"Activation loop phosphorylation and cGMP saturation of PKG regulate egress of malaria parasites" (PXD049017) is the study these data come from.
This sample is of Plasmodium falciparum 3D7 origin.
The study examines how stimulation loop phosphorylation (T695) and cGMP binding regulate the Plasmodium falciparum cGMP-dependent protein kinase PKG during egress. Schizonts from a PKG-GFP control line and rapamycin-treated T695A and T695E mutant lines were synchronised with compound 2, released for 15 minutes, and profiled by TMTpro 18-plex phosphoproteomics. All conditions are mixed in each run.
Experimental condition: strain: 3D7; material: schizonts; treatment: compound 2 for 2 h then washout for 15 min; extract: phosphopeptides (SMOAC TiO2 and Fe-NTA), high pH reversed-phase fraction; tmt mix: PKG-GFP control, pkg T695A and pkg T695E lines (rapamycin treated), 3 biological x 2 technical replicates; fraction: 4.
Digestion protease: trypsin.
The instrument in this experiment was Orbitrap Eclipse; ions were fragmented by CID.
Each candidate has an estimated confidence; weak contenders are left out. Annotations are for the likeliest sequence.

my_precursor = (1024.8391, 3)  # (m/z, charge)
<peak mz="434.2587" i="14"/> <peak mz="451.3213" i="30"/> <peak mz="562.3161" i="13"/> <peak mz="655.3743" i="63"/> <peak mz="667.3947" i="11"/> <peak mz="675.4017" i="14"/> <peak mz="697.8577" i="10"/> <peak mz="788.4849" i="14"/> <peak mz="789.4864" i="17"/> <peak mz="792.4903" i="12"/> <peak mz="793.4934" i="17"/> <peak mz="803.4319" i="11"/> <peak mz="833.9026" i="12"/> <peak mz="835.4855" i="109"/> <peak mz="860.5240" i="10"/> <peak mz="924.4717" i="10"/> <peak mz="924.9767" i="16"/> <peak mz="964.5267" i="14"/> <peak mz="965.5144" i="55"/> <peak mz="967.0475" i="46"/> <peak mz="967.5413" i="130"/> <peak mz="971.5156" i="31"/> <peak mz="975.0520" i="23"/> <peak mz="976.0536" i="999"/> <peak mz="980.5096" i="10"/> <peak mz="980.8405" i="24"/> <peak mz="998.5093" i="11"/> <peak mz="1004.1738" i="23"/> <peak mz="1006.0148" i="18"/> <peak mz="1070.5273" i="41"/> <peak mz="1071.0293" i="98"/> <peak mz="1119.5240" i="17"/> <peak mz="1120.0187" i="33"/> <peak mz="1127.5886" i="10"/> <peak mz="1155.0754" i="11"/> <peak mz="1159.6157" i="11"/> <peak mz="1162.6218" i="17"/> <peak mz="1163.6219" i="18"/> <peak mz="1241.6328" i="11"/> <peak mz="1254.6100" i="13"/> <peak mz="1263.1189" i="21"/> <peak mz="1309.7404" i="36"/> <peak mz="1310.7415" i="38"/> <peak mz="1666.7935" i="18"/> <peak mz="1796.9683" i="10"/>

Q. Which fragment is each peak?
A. 835.49 -> y5+, 1071.03 -> b12-H3PO4++ 13C, 655.37 -> b5++, 1070.53 -> b12-H3PO4++, 1310.74 -> b5+ 13C, 1309.74 -> b5+, 1120.02 -> b12++ 13C, 451.32 -> y1+, 1006.01 -> b11-H3PO4++, 1119.52 -> b12++, 924.98 -> b10-H3PO4++ 13C, 964.53 -> y6+, 434.26 -> b1+, 562.32 -> b2+, 1241.63 -> y8+, 667.39 -> y3+, 924.47 -> b10-H3PO4++, 1127.59 -> y7+

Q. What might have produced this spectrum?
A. [+304.2071]-EQK[+304.2071]WEPS[+79.9663]EENYEPASEK[+304.2071]
Certainty: 0.99

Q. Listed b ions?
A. b1, b2, b5 and b12.

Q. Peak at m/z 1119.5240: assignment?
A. What appears at m/z 1119.5240 is b12++, namely the first 12 residues (EQKWEPSEENYE), charge 2+.